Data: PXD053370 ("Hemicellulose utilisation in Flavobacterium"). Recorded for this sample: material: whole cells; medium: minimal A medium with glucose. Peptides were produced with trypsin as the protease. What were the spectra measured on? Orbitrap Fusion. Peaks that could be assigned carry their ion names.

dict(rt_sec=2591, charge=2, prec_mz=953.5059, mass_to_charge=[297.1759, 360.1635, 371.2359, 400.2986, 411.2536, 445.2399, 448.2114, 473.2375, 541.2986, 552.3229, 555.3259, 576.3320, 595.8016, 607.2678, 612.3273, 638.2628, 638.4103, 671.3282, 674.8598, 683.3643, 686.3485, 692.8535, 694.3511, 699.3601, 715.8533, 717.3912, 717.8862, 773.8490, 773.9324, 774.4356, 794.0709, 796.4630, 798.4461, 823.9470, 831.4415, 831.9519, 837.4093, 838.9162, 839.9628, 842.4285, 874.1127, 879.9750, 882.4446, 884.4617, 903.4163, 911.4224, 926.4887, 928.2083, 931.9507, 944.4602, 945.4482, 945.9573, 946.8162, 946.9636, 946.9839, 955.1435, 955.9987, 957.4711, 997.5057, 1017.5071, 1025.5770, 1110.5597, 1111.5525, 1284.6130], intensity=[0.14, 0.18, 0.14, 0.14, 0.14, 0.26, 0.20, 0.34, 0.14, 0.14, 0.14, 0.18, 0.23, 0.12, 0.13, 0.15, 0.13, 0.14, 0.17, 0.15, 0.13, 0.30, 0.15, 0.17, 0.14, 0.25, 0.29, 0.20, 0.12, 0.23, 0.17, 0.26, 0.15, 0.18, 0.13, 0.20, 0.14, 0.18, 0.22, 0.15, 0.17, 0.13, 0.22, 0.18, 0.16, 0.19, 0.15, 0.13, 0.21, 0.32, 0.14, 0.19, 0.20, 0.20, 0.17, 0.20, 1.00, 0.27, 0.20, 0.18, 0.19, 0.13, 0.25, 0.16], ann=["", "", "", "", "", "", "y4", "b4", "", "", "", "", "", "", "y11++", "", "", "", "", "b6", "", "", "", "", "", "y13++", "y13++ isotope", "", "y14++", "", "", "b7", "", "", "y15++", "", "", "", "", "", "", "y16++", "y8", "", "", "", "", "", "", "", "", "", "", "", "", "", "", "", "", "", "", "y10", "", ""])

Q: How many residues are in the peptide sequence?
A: 17 residues in total.

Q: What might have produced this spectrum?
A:
1. FPDLPLIIDPSHITGDR | secure, 99%

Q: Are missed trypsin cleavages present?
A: None were missed.

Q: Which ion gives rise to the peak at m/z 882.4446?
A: The ion at m/z 882.4446 is y8, corresponding to the last 8 residues (PSHITGDR), charge 1+.